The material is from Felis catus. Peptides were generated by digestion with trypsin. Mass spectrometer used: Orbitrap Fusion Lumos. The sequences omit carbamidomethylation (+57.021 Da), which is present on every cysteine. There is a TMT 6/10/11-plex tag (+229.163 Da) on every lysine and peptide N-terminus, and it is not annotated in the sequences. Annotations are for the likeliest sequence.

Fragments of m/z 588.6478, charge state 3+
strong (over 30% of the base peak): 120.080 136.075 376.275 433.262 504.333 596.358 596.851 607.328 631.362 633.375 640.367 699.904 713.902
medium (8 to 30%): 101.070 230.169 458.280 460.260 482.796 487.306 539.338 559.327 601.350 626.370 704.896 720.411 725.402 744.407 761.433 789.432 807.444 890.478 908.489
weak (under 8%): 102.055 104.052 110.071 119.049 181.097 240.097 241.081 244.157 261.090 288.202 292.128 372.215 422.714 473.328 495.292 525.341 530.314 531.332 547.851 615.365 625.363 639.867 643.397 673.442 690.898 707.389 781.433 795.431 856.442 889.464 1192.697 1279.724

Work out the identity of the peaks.
376.275 -> y1+, 136.075 -> imm(Y), 607.328 -> b3+, 596.358 -> y3+, 120.080 -> imm(F), 539.338 -> y2+, 230.169 -> tag ion, 725.402 -> y4+, 890.478 -> b6-H2O+, 789.432 -> b5-H2O+, 720.411 -> b4+, 908.489 -> b6+, 807.444 -> b5+, 460.260 -> b2+, 104.052 -> imm(M), 707.389 -> y4-H2O+, 102.055 -> imm(E), 856.442 -> y5+

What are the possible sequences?
1. TEFISTMEGYK, probability 99%

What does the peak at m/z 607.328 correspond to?
The ion at m/z 607.328 is b3+, corresponding to the first 3 residues (TEF), charge 1+.

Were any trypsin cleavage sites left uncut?
There are none.

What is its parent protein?
folate gamma-glutamyl hydrolase (GGH, A0ABI7WHL4), residues 224 to 234.

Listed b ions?
b2, b3, b4, b5 and b6.